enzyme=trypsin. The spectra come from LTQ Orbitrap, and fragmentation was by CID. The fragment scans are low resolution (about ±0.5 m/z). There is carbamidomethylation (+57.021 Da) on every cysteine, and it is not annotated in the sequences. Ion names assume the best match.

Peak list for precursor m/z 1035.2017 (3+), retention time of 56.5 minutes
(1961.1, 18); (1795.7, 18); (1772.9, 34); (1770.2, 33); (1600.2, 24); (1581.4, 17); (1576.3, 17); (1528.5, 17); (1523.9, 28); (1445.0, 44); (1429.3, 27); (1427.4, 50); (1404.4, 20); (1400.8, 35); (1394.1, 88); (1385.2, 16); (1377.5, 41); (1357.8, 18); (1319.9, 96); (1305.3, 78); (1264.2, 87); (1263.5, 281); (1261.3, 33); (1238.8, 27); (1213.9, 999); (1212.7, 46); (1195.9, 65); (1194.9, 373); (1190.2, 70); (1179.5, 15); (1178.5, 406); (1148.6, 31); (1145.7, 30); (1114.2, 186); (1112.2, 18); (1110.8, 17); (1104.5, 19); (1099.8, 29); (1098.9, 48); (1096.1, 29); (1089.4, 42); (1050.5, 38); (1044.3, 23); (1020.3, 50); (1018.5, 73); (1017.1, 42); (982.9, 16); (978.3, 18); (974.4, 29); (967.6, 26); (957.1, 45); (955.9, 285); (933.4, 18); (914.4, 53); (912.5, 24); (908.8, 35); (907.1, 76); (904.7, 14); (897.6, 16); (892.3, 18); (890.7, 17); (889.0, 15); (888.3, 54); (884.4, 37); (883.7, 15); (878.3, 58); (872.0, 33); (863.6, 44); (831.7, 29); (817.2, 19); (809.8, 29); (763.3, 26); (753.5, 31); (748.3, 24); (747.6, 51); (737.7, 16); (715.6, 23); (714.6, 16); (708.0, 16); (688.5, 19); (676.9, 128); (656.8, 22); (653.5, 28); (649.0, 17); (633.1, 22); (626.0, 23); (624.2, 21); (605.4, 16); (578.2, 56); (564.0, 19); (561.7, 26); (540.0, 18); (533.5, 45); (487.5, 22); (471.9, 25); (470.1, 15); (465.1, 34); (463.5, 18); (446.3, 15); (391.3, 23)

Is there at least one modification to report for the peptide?
No modifications to list.

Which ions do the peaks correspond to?
y23^2 = 1213.9; y22^2 = 1178.5; y24^2 = 1263.5; b6 = 676.9; y25^2 = 1319.9; b26^2 = 1394.1; y12 = 1305.3; y8 = 907.1; b5 = 578.2; y17^2 = 888.3; b21^2 = 1098.9; y26^2 = 1377.5; y16^2 = 831.7; b7 = 748.3; y6-NH3 = 633.1; b14 = 1528.5

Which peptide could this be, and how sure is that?
DAYDLVAPILEQISAKAPDGEPCVAYIGK (confidence 98%)

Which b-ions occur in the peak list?
b5, b6, b7, b14, b21 and b26.

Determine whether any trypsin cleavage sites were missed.
1, namely after K16.